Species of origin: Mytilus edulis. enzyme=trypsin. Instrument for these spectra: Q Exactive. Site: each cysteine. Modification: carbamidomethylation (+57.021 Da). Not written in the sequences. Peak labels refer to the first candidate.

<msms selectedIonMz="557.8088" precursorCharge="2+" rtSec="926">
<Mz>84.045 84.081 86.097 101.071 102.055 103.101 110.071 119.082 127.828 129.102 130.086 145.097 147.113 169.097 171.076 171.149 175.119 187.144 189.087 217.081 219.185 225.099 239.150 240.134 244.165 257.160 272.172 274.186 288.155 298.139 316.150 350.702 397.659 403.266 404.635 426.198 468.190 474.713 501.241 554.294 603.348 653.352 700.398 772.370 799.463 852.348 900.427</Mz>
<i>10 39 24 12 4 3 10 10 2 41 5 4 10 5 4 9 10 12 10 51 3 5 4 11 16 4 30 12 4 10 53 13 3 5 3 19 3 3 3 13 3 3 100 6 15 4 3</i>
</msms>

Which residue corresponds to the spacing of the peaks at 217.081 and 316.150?
The step is 99.069; valine (V) has residue mass 99.068 and matches it.

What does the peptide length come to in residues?
It has 10 residues.

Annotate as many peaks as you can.
147.113 is y1 | 403.266 is y3 | 603.348 is y5 | 700.398 is y6 | 350.702 is y6(2+) | 799.463 is y7 | 217.081 is b2 | 316.150 is b3 | 129.102 is y1-H2O | 130.086 is y1-NH3 | 298.139 is b3-H2O | 189.087 is a2 | 288.155 is a3 | 169.097 is PA internal | 257.160 is QK internal | 426.198 is PAEQ internal | 554.294 is PAEQK internal | 84.045 is immonium E-H2O | 84.081 is immonium K-NH3 | 101.071 is immonium Q | 102.055 is immonium E

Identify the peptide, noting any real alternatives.
TDVVPAEQKK [99%]

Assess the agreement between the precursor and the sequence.
The theoretical value, m/z 557.8088, yields a relative error of +0.1 ppm.

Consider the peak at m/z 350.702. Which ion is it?
You are looking at y6(2+) at m/z 350.702, which corresponds to the last 6 residues (PAEQKK), charge 2+.